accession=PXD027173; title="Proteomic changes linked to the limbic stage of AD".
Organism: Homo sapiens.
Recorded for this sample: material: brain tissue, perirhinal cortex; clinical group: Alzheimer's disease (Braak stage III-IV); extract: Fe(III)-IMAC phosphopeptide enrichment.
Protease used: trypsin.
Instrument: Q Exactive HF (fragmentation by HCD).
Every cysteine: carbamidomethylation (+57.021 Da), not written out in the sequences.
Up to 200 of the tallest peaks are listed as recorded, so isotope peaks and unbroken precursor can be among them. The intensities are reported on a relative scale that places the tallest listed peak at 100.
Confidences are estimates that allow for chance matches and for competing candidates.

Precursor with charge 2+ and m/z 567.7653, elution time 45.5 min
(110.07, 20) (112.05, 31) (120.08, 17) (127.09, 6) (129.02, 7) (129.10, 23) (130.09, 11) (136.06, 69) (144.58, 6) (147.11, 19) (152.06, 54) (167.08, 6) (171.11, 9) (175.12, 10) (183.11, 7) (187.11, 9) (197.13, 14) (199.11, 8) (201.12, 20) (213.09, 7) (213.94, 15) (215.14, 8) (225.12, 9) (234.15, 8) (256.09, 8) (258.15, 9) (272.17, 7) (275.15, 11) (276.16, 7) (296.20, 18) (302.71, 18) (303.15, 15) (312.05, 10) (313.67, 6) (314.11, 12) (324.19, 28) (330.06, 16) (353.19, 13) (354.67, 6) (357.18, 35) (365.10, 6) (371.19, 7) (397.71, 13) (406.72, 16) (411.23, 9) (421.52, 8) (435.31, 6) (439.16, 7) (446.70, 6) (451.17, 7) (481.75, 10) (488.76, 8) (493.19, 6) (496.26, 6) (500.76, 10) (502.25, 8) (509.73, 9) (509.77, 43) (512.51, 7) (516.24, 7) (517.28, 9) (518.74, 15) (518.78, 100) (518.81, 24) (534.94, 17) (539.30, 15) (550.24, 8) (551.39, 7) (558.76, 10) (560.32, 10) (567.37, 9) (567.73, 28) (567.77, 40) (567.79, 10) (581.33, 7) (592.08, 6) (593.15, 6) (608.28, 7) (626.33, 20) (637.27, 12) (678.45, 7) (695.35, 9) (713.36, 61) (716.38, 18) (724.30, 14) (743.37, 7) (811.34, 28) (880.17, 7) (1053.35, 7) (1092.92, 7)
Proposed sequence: [Gln->pyro-Glu]-QLVSSSVHS[Phospho]K
Confidence in the match: 0.99
Modified residues: cyclisation to pyroglutamate on the N-terminus and phosphorylation on S9
Chemical formula: C45H76N13O19P
Monoisotopic mass: 1133.5118 Da
Precursor mass error: +3.7 ppm
Explained intensity: 41%
Protein match: Cdc42 effector protein 4 (CDC42EP4, Q9H3Q1)
Location: 6-15
Protein's organism: Homo sapiens
Precursor neutral mass: 1133.516 Da
Order not shown by the fragments: Q1-L2
Peak identities:
- y1+, 147.11
- y2+, 314.11
- y3+, 451.17
- y4+, 550.24
- y5+, 637.27
- y6+, 724.30
- y7+, 811.34
- b2+, 225.12
- b3+, 324.19
- b4+, 411.23
- y1-H2O+, 129.10
- y1-NH3+, 130.09
- y3-H3PO4+, 353.19
- y5-H3PO4+, 539.30
- y6-H3PO4+, 626.33
- y6-H3PO4++, 313.67
- y7-H3PO4+, 713.36
- y7-H3PO4++, 357.18
- y8-H3PO4++, 406.72
- y8-H2O++, 446.70
- a2+, 197.13
- a3+, 296.20
- precursor-H3PO4++, 518.78
- precursor-H2O++, 558.76
- precursor++, 567.77
- H immonium, 110.07